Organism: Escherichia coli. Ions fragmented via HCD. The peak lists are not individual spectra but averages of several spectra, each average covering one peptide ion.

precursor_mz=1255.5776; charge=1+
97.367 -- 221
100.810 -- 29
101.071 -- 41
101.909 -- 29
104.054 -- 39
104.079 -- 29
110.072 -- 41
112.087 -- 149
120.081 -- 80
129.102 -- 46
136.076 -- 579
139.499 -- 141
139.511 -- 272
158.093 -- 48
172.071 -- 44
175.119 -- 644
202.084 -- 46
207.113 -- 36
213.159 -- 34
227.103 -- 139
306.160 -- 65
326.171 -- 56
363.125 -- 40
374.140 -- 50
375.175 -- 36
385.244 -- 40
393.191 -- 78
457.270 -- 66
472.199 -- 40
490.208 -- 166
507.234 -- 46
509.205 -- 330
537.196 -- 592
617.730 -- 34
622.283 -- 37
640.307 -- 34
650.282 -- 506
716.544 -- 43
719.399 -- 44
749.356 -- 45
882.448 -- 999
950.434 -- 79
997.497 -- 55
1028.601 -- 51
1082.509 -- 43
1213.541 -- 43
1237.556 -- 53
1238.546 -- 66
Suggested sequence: Q[-17.0265]FDYLVNSMR (confidence 99%)
Formula: C56H82N14O17S
Calculated mass: 1254.5703 Da
Protein match: RNA polymerase sigma factor RpoD (rpoD, P00579)
Position in protein: 265-274
Taxon: Escherichia coli
Residues the ladder does not order: Q1-F2
Labelled peaks: 104.054 [M immonium], 112.087 [R-17 immonium], 120.081 [F immonium], 136.076 [Y immonium], 175.119 [y1], 202.084 [internal NS], 213.159 [internal LV], 306.160 [y2], 374.140 [b3], 393.191 [y3], 507.234 [y4], 509.205 [a4], 537.196 [b4], 622.283 [a5], 650.282 [b5], 719.399 [y6], 749.356 [b6], 882.448 [y7], 950.434 [b8], 997.497 [y8], 1237.556 [precursor-18], 1238.546 [precursor-17]